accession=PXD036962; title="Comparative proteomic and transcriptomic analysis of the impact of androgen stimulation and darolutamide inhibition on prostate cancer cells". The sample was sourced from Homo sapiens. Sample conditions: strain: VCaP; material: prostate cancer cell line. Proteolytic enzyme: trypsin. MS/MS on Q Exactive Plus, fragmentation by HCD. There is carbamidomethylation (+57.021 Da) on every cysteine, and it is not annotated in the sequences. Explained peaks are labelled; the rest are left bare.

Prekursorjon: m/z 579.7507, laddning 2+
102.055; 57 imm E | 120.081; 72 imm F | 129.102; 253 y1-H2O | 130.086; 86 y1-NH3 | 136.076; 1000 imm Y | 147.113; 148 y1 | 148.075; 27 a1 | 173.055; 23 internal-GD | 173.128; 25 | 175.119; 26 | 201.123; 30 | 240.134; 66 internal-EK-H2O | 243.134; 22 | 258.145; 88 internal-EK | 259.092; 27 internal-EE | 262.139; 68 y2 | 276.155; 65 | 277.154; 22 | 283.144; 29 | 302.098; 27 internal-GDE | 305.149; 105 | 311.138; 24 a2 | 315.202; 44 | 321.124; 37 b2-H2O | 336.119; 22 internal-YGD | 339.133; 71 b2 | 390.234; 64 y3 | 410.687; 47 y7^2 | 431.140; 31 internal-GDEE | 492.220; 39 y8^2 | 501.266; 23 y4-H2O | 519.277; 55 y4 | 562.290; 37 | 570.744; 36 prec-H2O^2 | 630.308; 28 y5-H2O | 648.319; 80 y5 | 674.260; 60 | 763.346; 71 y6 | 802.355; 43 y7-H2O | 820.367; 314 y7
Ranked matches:
1. [Formyl]-FYGDEEKDK, 85%
PTMs: formylation on the N-terminus
Elemental formula: C51H71N11O20
Theoretical neutral mass: 1157.4877 Da
Error: -0.7 ppm
Backbone bonds with an ion: 8 of 8
Species: Homo sapiens
Measured neutral mass: 1157.487 Da
Residues the ladder does not order: none